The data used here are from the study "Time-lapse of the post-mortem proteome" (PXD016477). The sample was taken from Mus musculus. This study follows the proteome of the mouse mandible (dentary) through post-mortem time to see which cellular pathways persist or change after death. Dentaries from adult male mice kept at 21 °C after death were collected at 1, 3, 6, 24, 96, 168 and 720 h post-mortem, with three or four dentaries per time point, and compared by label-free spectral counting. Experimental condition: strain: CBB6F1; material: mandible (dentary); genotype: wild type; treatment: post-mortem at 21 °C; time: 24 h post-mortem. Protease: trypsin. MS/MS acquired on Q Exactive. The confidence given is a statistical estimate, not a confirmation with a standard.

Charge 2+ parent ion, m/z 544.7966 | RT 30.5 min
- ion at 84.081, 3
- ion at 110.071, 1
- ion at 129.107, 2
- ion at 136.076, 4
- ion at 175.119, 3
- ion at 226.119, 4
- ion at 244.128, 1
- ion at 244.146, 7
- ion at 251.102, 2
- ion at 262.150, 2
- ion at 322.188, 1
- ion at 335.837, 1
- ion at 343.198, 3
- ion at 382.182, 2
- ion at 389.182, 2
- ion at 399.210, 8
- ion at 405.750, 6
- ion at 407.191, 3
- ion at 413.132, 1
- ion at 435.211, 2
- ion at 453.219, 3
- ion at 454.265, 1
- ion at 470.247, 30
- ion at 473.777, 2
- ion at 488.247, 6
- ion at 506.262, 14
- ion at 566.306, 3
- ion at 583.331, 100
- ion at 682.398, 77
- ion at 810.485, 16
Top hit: YDKVLAHSR (prob. 0.99)
Calculated mass: 1087.5774 Da
Error: +1.1 ppm
Bonds covered: 7 of 8
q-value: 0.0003
From protein: Periostin (Postn, Q62009)
Position in protein: 27-35
Observed mass: 1087.579 Da
Cleavage: one end was not made by the enzyme
Identified fragments: y5 583.331, y6 682.398, y4 470.247, b4 506.262, y3 399.210, b4-H2O 488.247, y7^2 405.750, imm(Y) 136.076, y4-NH3 453.219, internal-DKV 343.198, imm(K-NH3) 84.081, y5-NH3 566.306, y1 175.119, b3 407.191, a2 251.102, y3-NH3 382.182, b3-H2O 389.182, y2 262.150, internal-DK 244.128, imm(H) 110.071, internal-LAH 322.188